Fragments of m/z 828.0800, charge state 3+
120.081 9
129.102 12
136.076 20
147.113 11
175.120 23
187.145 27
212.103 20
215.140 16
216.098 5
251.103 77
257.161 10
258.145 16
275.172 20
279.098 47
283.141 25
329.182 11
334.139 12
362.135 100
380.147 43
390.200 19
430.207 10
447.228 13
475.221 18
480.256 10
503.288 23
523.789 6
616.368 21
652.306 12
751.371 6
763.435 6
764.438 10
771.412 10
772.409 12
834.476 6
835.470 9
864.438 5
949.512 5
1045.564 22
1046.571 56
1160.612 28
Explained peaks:
147.113,y(1)
275.172,y(2)
390.200,y(3)
503.288,y(4)
616.368,y(5)
763.435,y(6)
834.476,y(7)
1045.564,y(9)
129.102,y(1)-H2O
257.161,y(2)-H2O
258.145,y(2)-NH3
283.141,internal-PNA
329.182,internal-VQT
362.135,internal-DYT-H2O
380.147,internal-DYT
430.207,internal-PNAF
120.081,immonium F
136.076,immonium Y
Best match: TASDVQTKDYTINPNAFLLDQK [probable]
Chemical formula: C109H172N28O38 | Explained intensity: 47% | Protein: Calicin (CCIN, Q13939) | Species: Homo sapiens | Order not shown by the fragments: T1-N13, P14-N15

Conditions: The biological source of the sample is Homo sapiens. The sample: material: ejaculated spermatozoa. The fragments were produced by HCD.